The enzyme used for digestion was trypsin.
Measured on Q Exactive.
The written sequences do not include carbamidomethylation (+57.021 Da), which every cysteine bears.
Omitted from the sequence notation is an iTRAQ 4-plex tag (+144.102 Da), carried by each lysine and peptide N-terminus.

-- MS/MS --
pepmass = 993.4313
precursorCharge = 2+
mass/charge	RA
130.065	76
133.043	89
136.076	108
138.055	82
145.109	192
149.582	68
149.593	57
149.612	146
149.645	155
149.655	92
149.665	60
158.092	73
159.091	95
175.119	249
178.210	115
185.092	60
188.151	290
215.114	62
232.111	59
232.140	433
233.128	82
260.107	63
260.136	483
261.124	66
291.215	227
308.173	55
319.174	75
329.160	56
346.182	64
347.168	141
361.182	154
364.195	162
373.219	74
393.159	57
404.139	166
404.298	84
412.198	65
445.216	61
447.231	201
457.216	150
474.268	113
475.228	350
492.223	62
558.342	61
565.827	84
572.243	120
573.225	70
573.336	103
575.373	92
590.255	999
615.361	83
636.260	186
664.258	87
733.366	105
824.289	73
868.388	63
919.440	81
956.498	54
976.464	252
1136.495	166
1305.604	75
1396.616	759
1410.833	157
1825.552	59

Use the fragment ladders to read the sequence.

With a charge of 2+, the precursor at m/z 993.4313 amounts to 1984.848 Da as a neutral molecule.

Series: y; read from: C-terminus; start: water plus a proton (19.018):
y1 175.119: +156.101 = R
y2 232.140: +57.021 = G
y3 361.182: +129.042 = E
y4 474.268: +113.086 = L/I
y5 573.336: +99.068 = V
y6 733.366: +160.030 = C(+57.02)
y7 919.440: +186.074 = W
y8 976.464: +57.024 = G
y9 1136.495: +160.031 = C(+57.02)
y11 1396.616: +260.121 = a gap that fits L/I + M(+15.99), or P + Y (order open)
Remaining mass between the last y ion and MH+: 589.24 = an open gap

b ladder (N-terminus first), start = proton (1.007):
b1 260.136: +259.129 = D with the terminal +144.10
b2 347.168: +87.032 = S
b3 475.228: +128.060 = Q
b4 590.255: +115.027 = D

Putting the steps together: DSQD<260.121>CGWCVLEGR. This is not a full sequence. Any L could be I.

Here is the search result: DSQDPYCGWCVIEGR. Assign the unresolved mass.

The gap of 260.121 is PY, calculated 260.116.
Whole peptide: calculated 1984.853 Da, measured 1984.848.

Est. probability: 99%
Ions assigned:
m/z 175.119: y1
m/z 232.140: y2
m/z 361.182: y3
m/z 474.268: y4
m/z 573.336: y5
m/z 733.366: y6
m/z 919.440: y7
m/z 976.464: y8
m/z 1136.495: y9
m/z 1396.616: y11
m/z 260.136: b1
m/z 347.168: b2
m/z 475.228: b3
m/z 590.255: b4
m/z 158.092: y1-NH3
m/z 215.114: y2-NH3
m/z 329.160: b2-H2O
m/z 457.216: b3-H2O
m/z 572.243: b4-H2O
m/z 573.225: b4-NH3
m/z 319.174: a2
m/z 447.231: a3
m/z 232.111: internal CV-CO
m/z 233.128: internal PY-CO
m/z 260.107: internal CV
m/z 261.124: internal PY
m/z 404.139: internal CGW
m/z 664.258: internal PYCGW
m/z 824.289: internal PYCGWC
m/z 133.043: immonium C(cam)
m/z 136.076: immonium Y
m/z 159.091: immonium W
m/z 145.109: tag ion